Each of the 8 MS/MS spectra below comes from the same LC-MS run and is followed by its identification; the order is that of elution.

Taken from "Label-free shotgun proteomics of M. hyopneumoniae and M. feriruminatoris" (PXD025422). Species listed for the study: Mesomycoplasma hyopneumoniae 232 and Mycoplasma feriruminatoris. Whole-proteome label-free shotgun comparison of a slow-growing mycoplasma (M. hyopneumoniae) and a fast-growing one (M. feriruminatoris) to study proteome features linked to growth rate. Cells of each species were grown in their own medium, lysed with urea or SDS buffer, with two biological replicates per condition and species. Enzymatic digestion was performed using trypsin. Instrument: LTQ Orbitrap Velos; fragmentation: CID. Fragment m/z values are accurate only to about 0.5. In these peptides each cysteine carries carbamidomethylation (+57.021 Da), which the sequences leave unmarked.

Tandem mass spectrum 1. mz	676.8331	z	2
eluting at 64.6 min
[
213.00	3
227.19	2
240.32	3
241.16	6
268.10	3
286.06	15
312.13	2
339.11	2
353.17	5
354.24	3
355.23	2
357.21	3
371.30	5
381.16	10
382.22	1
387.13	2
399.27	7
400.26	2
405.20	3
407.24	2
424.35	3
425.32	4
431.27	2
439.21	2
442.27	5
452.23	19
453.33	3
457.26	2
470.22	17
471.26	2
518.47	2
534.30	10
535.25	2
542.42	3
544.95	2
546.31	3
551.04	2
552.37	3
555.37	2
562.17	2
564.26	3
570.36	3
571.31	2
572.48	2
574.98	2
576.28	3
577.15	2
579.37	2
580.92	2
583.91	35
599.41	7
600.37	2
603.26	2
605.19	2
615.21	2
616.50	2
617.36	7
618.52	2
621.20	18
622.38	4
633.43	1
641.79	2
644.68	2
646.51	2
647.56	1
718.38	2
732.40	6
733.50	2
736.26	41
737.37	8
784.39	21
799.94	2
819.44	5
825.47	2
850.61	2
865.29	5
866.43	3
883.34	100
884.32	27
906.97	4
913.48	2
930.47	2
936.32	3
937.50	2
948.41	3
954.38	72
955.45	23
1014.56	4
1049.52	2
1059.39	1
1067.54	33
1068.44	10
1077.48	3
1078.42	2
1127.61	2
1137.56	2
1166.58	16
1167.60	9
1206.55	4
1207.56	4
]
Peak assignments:
405.20 → y3 +EEK
534.30 → y4 +E
621.20 → y5 +S
736.26 → y6 +D
883.34 → y7 +F
954.38 → y8 +A
1067.54 → y9 +L
1166.58 → y10 +V
583.91 → y10(2+)
286.06 → b3 +SVV
399.27 → b4 +L
470.22 → b5 +A
617.36 → b6 +F
732.40 → b7 +D
819.44 → b8 +S
948.41 → b9 +E
1077.48 → b10 +E
1206.55 → b11 +E
387.13 → y3-H2O
865.29 → y7-H2O
936.32 → y8-H2O
268.10 → b3-H2O
381.16 → b4-H2O
452.23 → b5-H2O
599.41 → b6-H2O
930.47 → b9-H2O
371.30 → a4
382.22 → b4-H2O isotope
400.26 → b4 isotope
453.33 → b5-H2O isotope
471.26 → b5 isotope
535.25 → y4 isotope
600.37 → b6-H2O isotope
618.52 → b6 isotope
622.38 → y5 isotope
733.50 → b7 isotope
737.37 → y6 isotope
866.43 → y7-H2O isotope
884.32 → y7 isotope
937.50 → y8-H2O isotope
955.45 → y8 isotope
1068.44 → y9 isotope
1078.42 → b10 isotope
1167.60 → y10 isotope
Candidates, best first:
1. SVVLAFDSEEEK [firm]
From protein: Glycerol-3-phosphate dehydrogenase (glpD, Q5ZZV1); Protein's organism: Mesomycoplasma hyopneumoniae

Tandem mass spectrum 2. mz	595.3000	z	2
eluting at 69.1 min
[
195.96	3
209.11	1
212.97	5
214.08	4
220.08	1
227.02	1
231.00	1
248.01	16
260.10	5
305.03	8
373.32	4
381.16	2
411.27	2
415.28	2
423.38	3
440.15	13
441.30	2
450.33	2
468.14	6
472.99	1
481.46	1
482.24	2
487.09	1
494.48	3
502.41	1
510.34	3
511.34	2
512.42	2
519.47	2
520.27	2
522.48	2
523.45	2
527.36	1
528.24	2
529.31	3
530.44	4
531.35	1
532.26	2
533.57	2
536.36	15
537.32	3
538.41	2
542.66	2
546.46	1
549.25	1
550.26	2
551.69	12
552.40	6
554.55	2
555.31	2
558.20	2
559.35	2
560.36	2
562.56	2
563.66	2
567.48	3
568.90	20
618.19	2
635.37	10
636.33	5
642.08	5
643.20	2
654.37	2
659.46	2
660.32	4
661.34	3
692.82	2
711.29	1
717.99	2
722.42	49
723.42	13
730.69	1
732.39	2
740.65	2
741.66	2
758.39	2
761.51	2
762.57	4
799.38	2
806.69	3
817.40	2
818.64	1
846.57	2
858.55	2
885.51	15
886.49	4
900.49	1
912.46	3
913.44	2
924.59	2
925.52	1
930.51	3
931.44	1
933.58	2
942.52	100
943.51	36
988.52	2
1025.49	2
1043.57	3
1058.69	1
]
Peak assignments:
260.10 → y2 +LK
373.32 → y3 +I
536.36 → y4 +Y
635.37 → y5 +V
722.42 → y6 +S
885.51 → y7 +Y
942.52 → y8 +G
551.69 → y9(2+) +C
248.01 → b2 +SC
305.03 → b3 +G
468.14 → b4 +Y
555.31 → b5 +S
930.51 → b8 +VYI
1043.57 → b9 +L
912.46 → b8-H2O
1025.49 → b9-H2O
440.15 → a4
537.32 → y4 isotope
723.42 → y6 isotope
886.49 → y7 isotope
913.44 → b8-H2O isotope
931.44 → b8 isotope
943.51 → y8 isotope
Candidates, best first:
1. SCGYSVYILK [firm]
From protein: CTP synthase (glutamine hydrolyzing) (pyrG, Q601V1); Protein's organism: Mesomycoplasma hyopneumoniae

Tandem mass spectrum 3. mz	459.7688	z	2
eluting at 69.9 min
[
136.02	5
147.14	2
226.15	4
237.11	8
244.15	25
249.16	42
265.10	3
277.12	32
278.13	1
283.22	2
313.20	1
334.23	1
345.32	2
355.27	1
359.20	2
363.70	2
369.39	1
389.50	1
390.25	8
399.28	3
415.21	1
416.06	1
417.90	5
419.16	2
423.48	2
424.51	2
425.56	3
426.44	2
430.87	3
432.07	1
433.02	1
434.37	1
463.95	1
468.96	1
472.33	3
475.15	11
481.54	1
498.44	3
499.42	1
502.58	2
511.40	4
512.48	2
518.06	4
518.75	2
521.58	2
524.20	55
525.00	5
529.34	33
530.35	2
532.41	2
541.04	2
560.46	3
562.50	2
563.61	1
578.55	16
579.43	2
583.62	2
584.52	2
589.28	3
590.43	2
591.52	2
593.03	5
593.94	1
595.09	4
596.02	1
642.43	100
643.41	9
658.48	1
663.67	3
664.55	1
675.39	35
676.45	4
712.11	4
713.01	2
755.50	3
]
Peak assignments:
244.15 → y2 +PK
359.20 → y3 +D
472.33 → y4 +L
237.11 → y4(2+)
529.34 → y5 +G
642.43 → y6 +L
755.50 → y7 +L
277.12 → b2 +YL
390.25 → b3 +L
560.46 → b5 +GL
675.39 → b6 +D
226.15 → y2-H2O
511.40 → y5-H2O
249.16 → a2
530.35 → y5 isotope
643.41 → y6 isotope
676.45 → b6 isotope
Candidates, best first:
1. YLLGLDPK [firm]
From protein: Uncharacterized protein (mhp493, Q600G2); Protein's organism: Mesomycoplasma hyopneumoniae

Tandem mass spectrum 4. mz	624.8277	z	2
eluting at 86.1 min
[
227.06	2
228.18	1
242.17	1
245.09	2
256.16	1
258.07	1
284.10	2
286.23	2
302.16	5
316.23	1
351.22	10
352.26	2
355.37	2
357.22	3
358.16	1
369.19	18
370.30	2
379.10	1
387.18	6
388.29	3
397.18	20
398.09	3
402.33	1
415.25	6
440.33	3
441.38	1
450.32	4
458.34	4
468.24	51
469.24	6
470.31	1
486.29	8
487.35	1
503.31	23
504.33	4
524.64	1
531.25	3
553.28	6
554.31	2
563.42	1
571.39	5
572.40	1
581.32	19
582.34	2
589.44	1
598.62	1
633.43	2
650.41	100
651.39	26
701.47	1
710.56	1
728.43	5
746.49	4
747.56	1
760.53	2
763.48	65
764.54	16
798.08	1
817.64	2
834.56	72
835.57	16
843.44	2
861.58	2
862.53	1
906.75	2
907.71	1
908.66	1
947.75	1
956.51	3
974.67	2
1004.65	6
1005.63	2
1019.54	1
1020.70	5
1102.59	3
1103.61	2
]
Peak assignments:
388.29 → y3 +IQK
503.31 → y4 +D
650.41 → y5 +F
763.48 → y6 +I
834.56 → y7 +A
1004.65 → y9 +GL
302.16 → b3 +EDG
415.25 → b4 +L
486.29 → b5 +A
633.43 → y5-NH3
227.06 → b2-H2O
284.10 → b3-H2O
397.18 → b4-H2O
468.24 → b5-H2O
581.32 → b6-H2O
728.43 → b7-H2O
956.51 → b9-H2O
387.18 → a4
458.34 → a5
571.39 → a6
398.09 → b4-H2O isotope
469.24 → b5-H2O isotope
487.35 → b5 isotope
504.33 → y4 isotope
582.34 → b6-H2O isotope
651.39 → y5 isotope
764.54 → y6 isotope
835.57 → y7 isotope
1005.63 → y9 isotope
Candidates, best first:
1. EDGLAIFDIQK [firm]
From protein: DUF1410 domain-containing protein (mhp447, Q600K8); Protein's organism: Mesomycoplasma hyopneumoniae

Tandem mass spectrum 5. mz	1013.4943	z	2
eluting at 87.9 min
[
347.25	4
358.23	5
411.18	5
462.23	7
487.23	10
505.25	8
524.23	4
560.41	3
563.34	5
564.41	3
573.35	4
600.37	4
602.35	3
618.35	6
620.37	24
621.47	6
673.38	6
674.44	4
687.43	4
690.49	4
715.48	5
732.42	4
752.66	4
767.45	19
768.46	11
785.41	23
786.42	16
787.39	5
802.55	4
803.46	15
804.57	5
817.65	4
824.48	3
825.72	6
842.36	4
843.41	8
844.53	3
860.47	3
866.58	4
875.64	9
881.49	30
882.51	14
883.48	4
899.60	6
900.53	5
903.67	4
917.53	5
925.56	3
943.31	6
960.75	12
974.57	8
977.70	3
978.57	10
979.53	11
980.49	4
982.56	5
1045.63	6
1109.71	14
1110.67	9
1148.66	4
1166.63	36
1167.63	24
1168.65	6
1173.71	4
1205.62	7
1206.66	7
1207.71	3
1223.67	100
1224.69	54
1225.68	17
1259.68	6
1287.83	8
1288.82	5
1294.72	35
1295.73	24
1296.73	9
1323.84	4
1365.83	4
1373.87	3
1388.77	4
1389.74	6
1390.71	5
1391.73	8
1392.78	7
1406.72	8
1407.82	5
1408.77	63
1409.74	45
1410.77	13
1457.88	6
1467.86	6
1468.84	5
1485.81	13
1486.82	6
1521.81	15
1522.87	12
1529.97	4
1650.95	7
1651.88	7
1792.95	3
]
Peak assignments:
347.25 → y3 +LSK
462.23 → y4 +D
563.34 → y5 +T
620.37 → y6 +G
767.45 → y7 +F
881.49 → y8 +N
1109.71 → y10 +ID
1166.63 → y11 +G
1223.67 → y12 +G
1294.72 → y13 +A
1408.77 → y14 +N
1521.81 → y15 +I
1650.95 → y16 +E
875.64 → y17(2+) +V
505.25 → b4
618.35 → b5 +I
732.42 → b6 +N
803.46 → b7 +A
860.47 → b8 +G
917.53 → b9 +G
1259.68 → b12 +IDN
1406.72 → b13 +F
1792.95 → b17
602.35 → y6-H2O
978.57 → y9-H2O
979.53 → y9-NH3
1148.66 → y11-H2O
1205.62 → y12-H2O
1391.73 → y14-NH3
358.23 → b3-H2O
487.23 → b4-H2O
600.37 → b5-H2O
715.48 → b6-NH3
785.41 → b7-H2O
843.41 → b8-NH3
899.60 → b9-H2O
1388.77 → b13-H2O
1389.74 → b13-NH3
621.47 → y6 isotope
768.46 → y7 isotope
804.57 → b7 isotope
844.53 → b8-NH3 isotope
882.51 → y8 isotope
980.49 → y9-NH3 isotope
1110.67 → y10 isotope
1167.63 → y11 isotope
1224.69 → y12 isotope
1295.73 → y13 isotope
1392.78 → y14-NH3 isotope
1407.82 → b13 isotope
1409.74 → y14 isotope
1522.87 → y15 isotope
Candidates, best first:
1. EFVEINAGGIDNFGTDLSK [firm]
From protein: Solute-binding protein family 5 domain-containing protein (mhp164, Q601N8); Protein's organism: Mesomycoplasma hyopneumoniae

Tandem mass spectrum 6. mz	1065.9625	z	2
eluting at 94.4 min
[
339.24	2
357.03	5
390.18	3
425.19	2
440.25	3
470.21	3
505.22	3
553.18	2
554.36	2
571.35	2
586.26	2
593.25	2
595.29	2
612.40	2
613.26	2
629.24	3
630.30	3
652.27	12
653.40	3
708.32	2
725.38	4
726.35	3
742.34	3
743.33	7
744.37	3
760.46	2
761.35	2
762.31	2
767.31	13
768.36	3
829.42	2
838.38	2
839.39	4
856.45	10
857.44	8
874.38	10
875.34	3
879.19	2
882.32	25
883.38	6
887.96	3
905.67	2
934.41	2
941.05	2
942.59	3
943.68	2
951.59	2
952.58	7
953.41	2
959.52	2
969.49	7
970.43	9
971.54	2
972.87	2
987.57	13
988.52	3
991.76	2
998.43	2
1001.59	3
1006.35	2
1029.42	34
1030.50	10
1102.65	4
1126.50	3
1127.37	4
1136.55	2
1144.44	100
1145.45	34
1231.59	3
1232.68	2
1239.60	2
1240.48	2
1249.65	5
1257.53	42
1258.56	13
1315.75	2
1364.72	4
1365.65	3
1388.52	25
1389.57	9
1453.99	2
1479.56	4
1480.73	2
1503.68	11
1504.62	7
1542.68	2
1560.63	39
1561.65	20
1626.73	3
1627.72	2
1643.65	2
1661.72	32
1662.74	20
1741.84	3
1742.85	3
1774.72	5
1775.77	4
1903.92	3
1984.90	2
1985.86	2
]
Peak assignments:
390.18 → y3 +NEK
505.22 → y4 +D
652.27 → y5 +F
767.31 → y6 +D
882.32 → y7 +D
1029.42 → y8 +F
1144.44 → y9 +D
1257.53 → y10 +I
629.24 → y10(2+)
1388.52 → y11 +M
1503.68 → y12 +D
1560.63 → y13 +G
1661.72 → y14 +T
1774.72 → y15 +L
887.96 → y15(2+)
1903.92 → y16 +E
952.58 → y16(2+)
357.03 → b3 +INE
470.21 → b4 +L
571.35 → b5 +T
743.33 → b7 +GD
874.38 → b8 +M
987.57 → b9 +I
1102.65 → b10 +D
1249.65 → b11 +F
1364.72 → b12 +D
1479.56 → b13 +D
1626.73 → b14 +F
1741.84 → b15 +D
1984.90 → b17 +NE
1126.50 → y9-H2O
1127.37 → y9-NH3
1239.60 → y10-H2O
1542.68 → y13-H2O
1643.65 → y14-H2O
554.36 → b5-NH3
725.38 → b7-H2O
856.45 → b8-H2O
969.49 → b9-H2O
970.43 → b9-NH3
1231.59 → b11-H2O
653.40 → y5 isotope
744.37 → b7 isotope
768.36 → y6 isotope
875.34 → b8 isotope
883.38 → y7 isotope
971.54 → b9-NH3 isotope
988.52 → b9 isotope
1030.50 → y8 isotope
1145.45 → y9 isotope
1258.56 → y10 isotope
1365.65 → b12 isotope
1389.57 → y11 isotope
1480.73 → b13 isotope
1504.62 → y12 isotope
1561.65 → y13 isotope
1627.72 → b14 isotope
1662.74 → y14 isotope
1742.85 → b15 isotope
1775.77 → y15 isotope
1985.86 → b17 isotope
Candidates, best first:
1. INELTGDMIDFDDFDNEK [firm]
From protein: Uncharacterized protein (mhp263, Q601D9); Protein's organism: Mesomycoplasma hyopneumoniae

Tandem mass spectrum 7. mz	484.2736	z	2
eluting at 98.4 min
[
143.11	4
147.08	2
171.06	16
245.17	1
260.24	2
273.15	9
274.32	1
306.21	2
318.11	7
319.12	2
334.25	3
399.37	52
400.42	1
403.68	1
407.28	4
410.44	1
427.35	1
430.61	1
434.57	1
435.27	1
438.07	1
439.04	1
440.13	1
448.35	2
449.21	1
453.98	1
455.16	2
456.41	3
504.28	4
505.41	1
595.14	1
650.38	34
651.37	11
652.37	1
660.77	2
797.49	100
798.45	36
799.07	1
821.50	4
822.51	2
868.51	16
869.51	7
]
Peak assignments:
260.24 → y2 +LK
407.28 → y3 +F
650.38 → y5 +WG
797.49 → y6 +F
399.37 → y6(2+)
868.51 → y7 +A
171.06 → b2 +VA
318.11 → b3 +F
504.28 → b4 +W
821.50 → b7 +GFL
143.11 → a2
505.41 → b4 isotope
651.37 → y5 isotope
798.45 → y6 isotope
822.51 → b7 isotope
869.51 → y7 isotope
Candidates, best first:
1. VAFWGFLK [firm]
From protein: PDxFFG protein (mhp165, Q601N7); Protein's organism: Mesomycoplasma hyopneumoniae

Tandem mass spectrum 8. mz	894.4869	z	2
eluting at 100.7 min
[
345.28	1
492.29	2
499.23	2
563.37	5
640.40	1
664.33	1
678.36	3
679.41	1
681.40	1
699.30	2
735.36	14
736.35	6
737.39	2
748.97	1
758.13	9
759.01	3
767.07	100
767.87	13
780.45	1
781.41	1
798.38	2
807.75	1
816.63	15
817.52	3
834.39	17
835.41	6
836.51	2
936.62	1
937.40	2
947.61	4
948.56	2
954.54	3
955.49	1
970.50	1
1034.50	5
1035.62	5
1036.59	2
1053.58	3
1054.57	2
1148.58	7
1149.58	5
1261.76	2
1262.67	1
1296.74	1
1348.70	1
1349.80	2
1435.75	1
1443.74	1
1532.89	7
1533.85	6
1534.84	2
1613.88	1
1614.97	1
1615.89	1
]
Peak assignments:
492.29 → y4
563.37 → y5 +A
678.36 → y6 +D
735.36 → y7 +G
834.39 → y8 +V
947.61 → y9 +I
1034.50 → y10 +S
1148.58 → y11 +N
1261.76 → y12 +L
1532.89 → y15 +PSS
767.07 → y15(2+)
816.63 → y16(2+) +V
954.54 → b10
1053.58 → b11 +V
1443.74 → b15
758.13 → y15-H2O(2+)
1035.62 → b11-H2O
679.41 → y6 isotope
835.41 → y8 isotope
948.56 → y9 isotope
955.49 → b10 isotope
1054.57 → b11 isotope
1149.58 → y11 isotope
1262.67 → y12 isotope
1533.85 → y15 isotope
Candidates, best first:
1. GVVPSSLNSIVGDAFAVR [firm]
From protein: Oligopeptide transport system permease protein (oppD, Q601N5); Protein's organism: Mesomycoplasma hyopneumoniae